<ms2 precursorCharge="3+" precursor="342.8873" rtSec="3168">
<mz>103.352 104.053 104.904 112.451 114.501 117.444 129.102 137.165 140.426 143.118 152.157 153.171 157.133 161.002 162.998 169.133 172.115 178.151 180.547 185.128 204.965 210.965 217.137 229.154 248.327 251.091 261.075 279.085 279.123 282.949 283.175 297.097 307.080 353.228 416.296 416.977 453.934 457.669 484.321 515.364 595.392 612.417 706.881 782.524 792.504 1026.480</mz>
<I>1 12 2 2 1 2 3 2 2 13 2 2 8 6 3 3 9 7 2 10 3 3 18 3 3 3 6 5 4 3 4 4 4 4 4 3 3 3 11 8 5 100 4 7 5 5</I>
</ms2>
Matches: {"MLAVPVRLK": "near certain"}
Mods: none
Chemical formula: C47H87N13O10S
Precursor mass error: -1.8 ppm
Cleavages seen: 4 of 8
Protein match: Putative uncharacterized protein ZNF436-AS1 (ZNF436-AS1, Q8NC38)
Residues: 1-9
Taxon: Homo sapiens
Residues the ladder does not order: M1-L2, A3-V4, R7-K9
Marked peaks: 104.053 is imm(M); 129.102 is y(1)-18; 157.133 is LA-28 internal; 185.128 is LA internal; 217.137 is a(2); 353.228 is PVR internal; 416.296 is y(3); 515.364 is y(4); 595.392 is y(5)-17; 612.417 is y(5); 782.524 is y(7)

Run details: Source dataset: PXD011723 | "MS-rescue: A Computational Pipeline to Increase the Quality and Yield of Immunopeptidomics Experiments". Sample origin: Homo sapiens. The workflow contained no protease digestion step. The mass spectrometer was Orbitrap Fusion Lumos.